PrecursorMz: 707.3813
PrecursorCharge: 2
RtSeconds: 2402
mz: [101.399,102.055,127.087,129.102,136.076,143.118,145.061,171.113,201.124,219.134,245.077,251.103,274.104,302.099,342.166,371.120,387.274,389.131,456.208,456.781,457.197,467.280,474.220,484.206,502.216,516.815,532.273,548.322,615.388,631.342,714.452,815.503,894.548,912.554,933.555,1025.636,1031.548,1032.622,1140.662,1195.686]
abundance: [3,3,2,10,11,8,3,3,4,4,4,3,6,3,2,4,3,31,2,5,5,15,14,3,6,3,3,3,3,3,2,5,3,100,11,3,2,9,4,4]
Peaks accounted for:
387.27	y3 +VLR
615.39	y5 +LD
714.45	y6 +V
815.50	y7 +T
912.55	y8 +P
456.78	y8 2+
1025.64	y9 +I
1140.66	y10 +D
145.06	b2 +SG
274.10	b3 +E
389.13	b4 +D
502.22	b5 +I
894.55	y8-H2O
371.12	b4-H2O
484.21	b5-H2O
474.22	a5
201.12	int TV
245.08	int ED
302.10	int GED
102.06	imm(E)
Proposed sequence: SGEDIPTVLDVLR (90%)
Modified residues: none | Backbone bonds with an ion: 8 of 12 | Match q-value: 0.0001 | Precursor neutral mass: 1412.748 Da | Residues the ladder does not order: S1-G2, L9-D10, V11-R13

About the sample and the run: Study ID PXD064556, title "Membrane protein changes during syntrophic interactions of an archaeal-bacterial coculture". The study covers Nitratidesulfovibrio vulgaris str. Hildenborough and Methanococcus maripaludis S2. The sample: treatment: monoculture; material: whole cells; medium: CCMA medium, anaerobic, 37 °C; time: stationary phase. Proteins were digested with trypsin. Peptides were fragmented with HCD and the spectra were recorded on Orbitrap Exploris 480.